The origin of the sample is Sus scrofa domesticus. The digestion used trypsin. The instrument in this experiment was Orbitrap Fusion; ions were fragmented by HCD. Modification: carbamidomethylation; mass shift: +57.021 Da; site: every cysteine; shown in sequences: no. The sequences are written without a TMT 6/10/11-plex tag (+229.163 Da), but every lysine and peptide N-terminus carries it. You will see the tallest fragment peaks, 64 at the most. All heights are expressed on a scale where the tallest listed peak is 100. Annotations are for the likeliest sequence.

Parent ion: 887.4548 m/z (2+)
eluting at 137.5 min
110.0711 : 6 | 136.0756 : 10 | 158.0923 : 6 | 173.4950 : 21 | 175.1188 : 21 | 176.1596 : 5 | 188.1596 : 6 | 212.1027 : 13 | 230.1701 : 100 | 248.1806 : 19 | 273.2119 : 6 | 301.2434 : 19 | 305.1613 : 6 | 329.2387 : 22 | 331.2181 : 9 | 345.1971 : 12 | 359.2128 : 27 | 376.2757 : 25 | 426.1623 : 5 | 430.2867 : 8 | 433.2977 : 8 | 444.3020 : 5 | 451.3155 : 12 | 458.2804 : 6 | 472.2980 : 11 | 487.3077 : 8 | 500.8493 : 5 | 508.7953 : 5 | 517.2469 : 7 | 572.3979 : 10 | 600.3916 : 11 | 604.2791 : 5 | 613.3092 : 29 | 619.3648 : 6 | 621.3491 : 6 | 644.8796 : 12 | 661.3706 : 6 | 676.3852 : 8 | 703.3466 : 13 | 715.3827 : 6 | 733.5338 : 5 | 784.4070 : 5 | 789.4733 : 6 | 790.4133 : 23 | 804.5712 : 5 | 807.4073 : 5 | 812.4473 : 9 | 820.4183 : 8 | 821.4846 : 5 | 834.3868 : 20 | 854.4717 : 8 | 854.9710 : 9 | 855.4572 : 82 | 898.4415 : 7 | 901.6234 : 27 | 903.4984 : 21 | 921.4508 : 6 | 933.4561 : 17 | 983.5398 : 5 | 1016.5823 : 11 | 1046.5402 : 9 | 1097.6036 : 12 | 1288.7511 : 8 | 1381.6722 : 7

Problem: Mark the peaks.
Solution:
  230.1701 whole tag
  855.4572 precursor-CH4SO++
  613.3092 y4
  329.2387 b1
  175.1188 y1
  301.2434 a1
  1097.6036 b9-CH4SO
  600.3916 b4
  136.0756 imm. Y
  572.3979 a4
  430.2867 b2
  487.3077 b3
  898.4415 y7
  1381.6722 y12-CH4SO
  158.0923 y1-NH3
  305.1613 y2-NH3

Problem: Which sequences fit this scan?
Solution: VTGLM(ox)EGLDYQFR
Assignment confidence: confident
Another precursor seems to contribute: ATSTAELLVQGEEVVPAKK (3+, m/z 886.53): y1 376.2757, b5 661.3706, y2 733.5338, b6 790.4133, y3 804.5712, y4 901.6234, b7 903.4984, b8 1016.5823